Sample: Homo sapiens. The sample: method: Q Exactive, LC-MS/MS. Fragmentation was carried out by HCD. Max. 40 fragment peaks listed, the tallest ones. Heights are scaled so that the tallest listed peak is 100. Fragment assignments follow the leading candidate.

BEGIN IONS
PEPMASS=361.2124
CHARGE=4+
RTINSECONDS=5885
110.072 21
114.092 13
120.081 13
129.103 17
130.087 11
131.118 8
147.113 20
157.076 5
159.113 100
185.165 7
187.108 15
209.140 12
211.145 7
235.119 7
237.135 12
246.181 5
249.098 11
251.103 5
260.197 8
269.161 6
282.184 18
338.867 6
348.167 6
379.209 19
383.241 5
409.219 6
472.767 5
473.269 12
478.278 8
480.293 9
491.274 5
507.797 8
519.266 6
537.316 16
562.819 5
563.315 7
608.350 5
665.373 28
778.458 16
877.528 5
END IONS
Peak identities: 147.11 = y1, 246.18 = y2, 383.24 = y3, 480.29 = y4, 537.32 = y5, 269.16 = y5++, 608.35 = y6, 665.37 = y7, 778.46 = y8, 877.53 = y9, 507.80 = y10++, 338.87 = y10+++, 187.11 = b2, 129.10 = y1-H2O, 130.09 = y1-NH3, 563.32 = y11-NH3++, 282.18 = b3-H2O, 472.77 = b10-H2O++, 159.11 = a2, 209.14 = int. HV-CO, 235.12 = int. PH, 237.14 = int. HV, 379.21 = int. LQH, 478.28 = int. VLQH, 110.07 = imm H
Proposed sequence: SVLQHVLGAGPHVK - near certain, 99%
Formula: C65H108N20O17; Mass error: +0.3 ppm; Intensity explained: 77%; Bonds covered: 11 of 13; Protein: Cytochrome b-c1 complex subunit 2, mitochondrial (UQCRC2, P22695); Neutral mass: 1440.820 Da; Residues whose order the peaks leave open: S1-V2, L3-Q4